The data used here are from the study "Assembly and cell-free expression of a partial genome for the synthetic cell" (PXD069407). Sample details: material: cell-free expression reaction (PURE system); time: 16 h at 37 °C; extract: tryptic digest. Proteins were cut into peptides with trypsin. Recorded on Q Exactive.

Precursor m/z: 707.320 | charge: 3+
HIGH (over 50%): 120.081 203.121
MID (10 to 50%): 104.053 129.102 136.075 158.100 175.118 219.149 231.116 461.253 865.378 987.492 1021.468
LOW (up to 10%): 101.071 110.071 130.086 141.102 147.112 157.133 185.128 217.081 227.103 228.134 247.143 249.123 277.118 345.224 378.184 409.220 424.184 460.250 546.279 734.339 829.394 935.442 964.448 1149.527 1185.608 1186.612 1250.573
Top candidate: MVFEFTDTQGVMGMHYAR [high]
Modifications: none
Molecular formula: C93H138N24O27S3
Share of listed intensity explained: 74%
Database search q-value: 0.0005
Protein match: Glycine--tRNA ligase beta subunit (glyS, P67031)
Termini: one end was not made by the enzyme
Stretches of unproven order: M1-V2, E4-D7, G13-M14, Y16-A17
Matched peaks:
175.118  y_1
409.220  y_3
546.279  y_4
734.339  y_6
865.378  y_7
964.448  y_8
1021.468  y_9
1149.527  y_10
1250.573  y_11
231.116  b_2
378.184  b_3
203.121  a_2
217.081  internal TD
219.149  internal VF-28
247.143  internal VF
249.123  internal FT
277.118  internal FE
424.184  internal FEF
101.071  Imm-Q
104.053  Imm-M
110.071  Imm-H
120.081  Imm-F
136.075  Imm-Y